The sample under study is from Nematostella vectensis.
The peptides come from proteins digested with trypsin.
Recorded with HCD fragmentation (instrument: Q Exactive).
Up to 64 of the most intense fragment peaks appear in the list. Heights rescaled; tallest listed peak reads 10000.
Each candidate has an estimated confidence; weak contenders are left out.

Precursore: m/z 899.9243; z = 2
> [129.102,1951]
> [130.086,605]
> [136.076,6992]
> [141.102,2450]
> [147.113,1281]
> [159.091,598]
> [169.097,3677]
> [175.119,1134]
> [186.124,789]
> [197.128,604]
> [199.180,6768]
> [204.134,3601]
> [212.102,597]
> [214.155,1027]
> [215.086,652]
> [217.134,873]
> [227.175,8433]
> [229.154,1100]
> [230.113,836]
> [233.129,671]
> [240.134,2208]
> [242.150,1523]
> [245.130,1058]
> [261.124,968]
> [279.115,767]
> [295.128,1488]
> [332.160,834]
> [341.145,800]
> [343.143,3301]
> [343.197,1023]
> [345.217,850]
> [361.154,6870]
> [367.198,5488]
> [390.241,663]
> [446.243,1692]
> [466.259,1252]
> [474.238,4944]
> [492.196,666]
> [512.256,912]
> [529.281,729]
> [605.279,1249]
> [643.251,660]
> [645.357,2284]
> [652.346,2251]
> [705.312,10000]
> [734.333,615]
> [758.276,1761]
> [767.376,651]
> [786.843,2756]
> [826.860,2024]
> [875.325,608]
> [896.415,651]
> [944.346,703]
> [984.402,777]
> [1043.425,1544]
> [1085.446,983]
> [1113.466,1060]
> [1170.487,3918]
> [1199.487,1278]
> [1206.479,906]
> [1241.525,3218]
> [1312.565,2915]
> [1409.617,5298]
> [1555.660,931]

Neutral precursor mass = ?
The value is 1797.834 Da, the product of (m/z − 1.00728) and 2.

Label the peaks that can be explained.
- 129.102: y1-18
- 130.086: y1-17
- 136.076: imm. Y
- 141.102: internal-PA-28
- 147.113: y1
- 159.091: imm. W
- 169.097: internal-PA
- 186.124: y2-18
- 199.180: a2
- 204.134: y2
- 227.175: b2
- 233.129: internal-YP-28
- 240.134: internal-PAA
- 261.124: internal-YP
- 332.160: internal-YPA
- 367.198: y3
- 390.241: b3
- 652.346: y5
- 705.312: y13(2+)
- 767.376: y6
- 786.843: y14(2+)
- 896.415: y7
- 1113.466: y9
- 1170.487: y10
- 1241.525: y11
- 1312.565: y12
- 1409.617: y13
- 1555.660: y14-17

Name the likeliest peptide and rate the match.
ILYPAAGGC[Carbamidomethyl]EDWVYGK (confident, 99%)